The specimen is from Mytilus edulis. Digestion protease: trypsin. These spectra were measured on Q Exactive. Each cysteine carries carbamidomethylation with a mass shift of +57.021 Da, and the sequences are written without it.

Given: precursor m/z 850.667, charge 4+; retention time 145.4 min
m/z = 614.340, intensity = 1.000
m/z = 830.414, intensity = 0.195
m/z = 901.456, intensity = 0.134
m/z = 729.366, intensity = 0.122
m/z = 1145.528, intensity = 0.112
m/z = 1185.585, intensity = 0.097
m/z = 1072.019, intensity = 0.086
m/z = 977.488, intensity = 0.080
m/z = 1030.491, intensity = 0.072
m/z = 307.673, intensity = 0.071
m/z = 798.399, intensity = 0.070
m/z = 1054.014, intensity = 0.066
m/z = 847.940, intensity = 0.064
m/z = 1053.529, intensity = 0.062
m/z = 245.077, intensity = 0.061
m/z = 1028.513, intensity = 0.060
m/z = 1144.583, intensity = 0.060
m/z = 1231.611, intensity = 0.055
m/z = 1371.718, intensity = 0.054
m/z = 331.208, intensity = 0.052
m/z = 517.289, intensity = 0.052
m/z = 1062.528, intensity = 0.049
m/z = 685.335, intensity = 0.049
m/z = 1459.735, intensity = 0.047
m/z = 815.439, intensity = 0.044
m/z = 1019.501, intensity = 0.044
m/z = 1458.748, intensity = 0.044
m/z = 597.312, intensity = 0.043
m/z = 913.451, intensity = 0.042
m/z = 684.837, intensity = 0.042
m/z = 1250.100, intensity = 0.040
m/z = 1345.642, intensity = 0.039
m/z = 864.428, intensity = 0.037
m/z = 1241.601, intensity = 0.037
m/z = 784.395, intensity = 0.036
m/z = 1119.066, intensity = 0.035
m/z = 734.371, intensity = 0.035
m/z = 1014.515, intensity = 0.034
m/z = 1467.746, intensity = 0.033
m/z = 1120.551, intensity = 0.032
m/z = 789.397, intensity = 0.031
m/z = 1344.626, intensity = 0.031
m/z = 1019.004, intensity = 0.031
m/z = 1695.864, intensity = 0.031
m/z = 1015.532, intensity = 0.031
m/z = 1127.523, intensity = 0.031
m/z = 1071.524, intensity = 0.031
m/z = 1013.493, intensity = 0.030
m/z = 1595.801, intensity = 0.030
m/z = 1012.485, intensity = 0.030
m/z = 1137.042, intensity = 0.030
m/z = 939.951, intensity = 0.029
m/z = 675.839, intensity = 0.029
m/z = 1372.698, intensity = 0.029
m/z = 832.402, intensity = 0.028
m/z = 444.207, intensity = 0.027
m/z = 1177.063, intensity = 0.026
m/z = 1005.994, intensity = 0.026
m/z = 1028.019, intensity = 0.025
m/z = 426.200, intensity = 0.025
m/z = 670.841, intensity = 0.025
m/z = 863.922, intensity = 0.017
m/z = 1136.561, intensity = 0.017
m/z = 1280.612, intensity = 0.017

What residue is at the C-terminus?
Arginine (R).

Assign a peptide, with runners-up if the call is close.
{"NLSEILSDRETISHVMQTSLDEATDPWGVR": 0.99}

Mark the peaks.
614.340 [y5]; 830.414 [y7]; 901.456 [y8]; 729.366 [y6]; 1145.528 [y10]; 1185.585 [b21^2]; 977.488 [b17^2]; 1030.491 [y9]; 307.673 [y5^2]; 798.399 [b14^2]; 847.940 [b15^2]; 245.077 [internal-DE]; 1028.513 [b18^2 isotope]; 1371.718 [b12]; 331.208 [y3]; 517.289 [y4]; 1062.528 [b19-H2O^2]; 1019.501 [b18-NH3^2]; 1458.748 [b13]; 597.312 [y5-NH3]; 913.451 [b16^2]; 1250.100 [b22^2]; 1345.642 [y12]; 1241.601 [b11-NH3]; 1119.066 [b20-H2O^2]; 789.397 [b14-H2O^2]; 1019.004 [b18-H2O^2]; 1127.523 [y10-H2O]; 1071.524 [b19^2]; 1013.493 [y9-H2O isotope]; 1595.801 [b14]; 1012.485 [y9-H2O]; 444.207 [b4]; 1177.063 [b21-NH3^2]; 1028.019 [b18^2]; 426.200 [b4-H2O]